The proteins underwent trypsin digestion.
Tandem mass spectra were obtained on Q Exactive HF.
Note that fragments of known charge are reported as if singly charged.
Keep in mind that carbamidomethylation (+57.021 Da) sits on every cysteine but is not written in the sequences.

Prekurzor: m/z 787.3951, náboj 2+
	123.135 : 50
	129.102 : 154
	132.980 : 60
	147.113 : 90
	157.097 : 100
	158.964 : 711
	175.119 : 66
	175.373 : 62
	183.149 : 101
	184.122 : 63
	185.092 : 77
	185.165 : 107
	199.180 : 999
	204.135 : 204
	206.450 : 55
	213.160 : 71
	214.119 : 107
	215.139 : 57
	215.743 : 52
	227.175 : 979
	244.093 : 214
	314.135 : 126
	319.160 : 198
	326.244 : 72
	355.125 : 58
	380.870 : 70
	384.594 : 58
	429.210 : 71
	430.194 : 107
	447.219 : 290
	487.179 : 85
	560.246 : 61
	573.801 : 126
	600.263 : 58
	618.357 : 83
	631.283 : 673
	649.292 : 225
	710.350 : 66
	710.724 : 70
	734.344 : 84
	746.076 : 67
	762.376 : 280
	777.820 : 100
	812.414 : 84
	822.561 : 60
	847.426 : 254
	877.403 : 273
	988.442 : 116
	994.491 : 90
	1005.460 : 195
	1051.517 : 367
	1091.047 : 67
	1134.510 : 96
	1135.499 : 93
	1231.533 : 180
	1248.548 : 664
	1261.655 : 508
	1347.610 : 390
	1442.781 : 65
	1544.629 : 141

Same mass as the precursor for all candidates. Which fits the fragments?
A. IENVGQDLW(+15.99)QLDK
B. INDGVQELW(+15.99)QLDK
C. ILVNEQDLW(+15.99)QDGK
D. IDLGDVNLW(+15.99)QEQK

C
Ion matches (b and y): 1 for A, 1 for B, 14 for C and 3 for D.

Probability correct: 0.90
Explained peaks:
129.102 y1-18
147.113 y1
185.165 int LV-28
199.180 a2
204.135 y2
213.160 int LV
214.119 int VN
227.175 b2
244.093 int NE
319.160 y3
326.244 b3
429.210 y4-18
430.194 y4-17
447.219 y4
487.179 int NEQD
631.283 y5-18
649.292 y5
762.376 y6
812.414 b7
877.403 y7
988.442 y8-17
1005.460 y8
1134.510 y9
1231.533 y10-17
1248.548 y10
1347.610 y11